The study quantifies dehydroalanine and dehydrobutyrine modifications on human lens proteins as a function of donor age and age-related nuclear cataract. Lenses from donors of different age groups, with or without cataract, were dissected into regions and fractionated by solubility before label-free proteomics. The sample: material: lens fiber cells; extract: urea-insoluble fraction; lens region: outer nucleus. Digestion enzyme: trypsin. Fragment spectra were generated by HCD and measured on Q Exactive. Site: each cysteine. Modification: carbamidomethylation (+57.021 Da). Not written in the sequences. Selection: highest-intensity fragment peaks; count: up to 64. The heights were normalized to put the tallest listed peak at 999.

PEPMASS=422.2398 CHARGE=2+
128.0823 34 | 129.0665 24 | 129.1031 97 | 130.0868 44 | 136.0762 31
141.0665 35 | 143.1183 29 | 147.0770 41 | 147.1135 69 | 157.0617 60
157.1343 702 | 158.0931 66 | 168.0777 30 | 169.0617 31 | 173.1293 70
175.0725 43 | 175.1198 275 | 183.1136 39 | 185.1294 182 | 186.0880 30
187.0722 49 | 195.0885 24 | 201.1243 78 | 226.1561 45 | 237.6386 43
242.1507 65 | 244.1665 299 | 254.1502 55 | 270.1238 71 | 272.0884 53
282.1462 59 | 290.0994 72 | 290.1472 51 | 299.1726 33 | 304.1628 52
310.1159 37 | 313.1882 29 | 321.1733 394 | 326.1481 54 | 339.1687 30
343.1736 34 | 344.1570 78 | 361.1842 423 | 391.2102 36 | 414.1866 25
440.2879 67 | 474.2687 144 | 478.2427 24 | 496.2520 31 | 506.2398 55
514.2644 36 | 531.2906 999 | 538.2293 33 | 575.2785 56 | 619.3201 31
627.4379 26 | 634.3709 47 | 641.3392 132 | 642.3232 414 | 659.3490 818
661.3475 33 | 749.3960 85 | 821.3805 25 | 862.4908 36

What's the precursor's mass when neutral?
842.465 Da; that is (m/z − 1.00728) times 2.

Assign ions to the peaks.
a2 at 157.1343 | y1-NH3 at 158.0931 | internal GE-H2O at 169.0617 | y1 at 175.1198 | b2 at 185.1294 | internal QG at 186.0880 | internal GE at 187.0722 | y4 2+ at 237.6386 | internal LQ at 242.1507 | internal LQG at 299.1726 | y2 at 304.1628 | b3 at 313.1882 | y6-H2O 2+ at 321.1733 | y3-H2O at 343.1736 | y3-NH3 at 344.1570 | y3 at 361.1842 | y4 at 474.2687 | y5-NH3 at 514.2644 | y5 at 531.2906 | y6-H2O at 641.3392 | y6-NH3 at 642.3232 | y6 at 659.3490

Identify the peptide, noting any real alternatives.
ALQGLGER
Match confidence: confident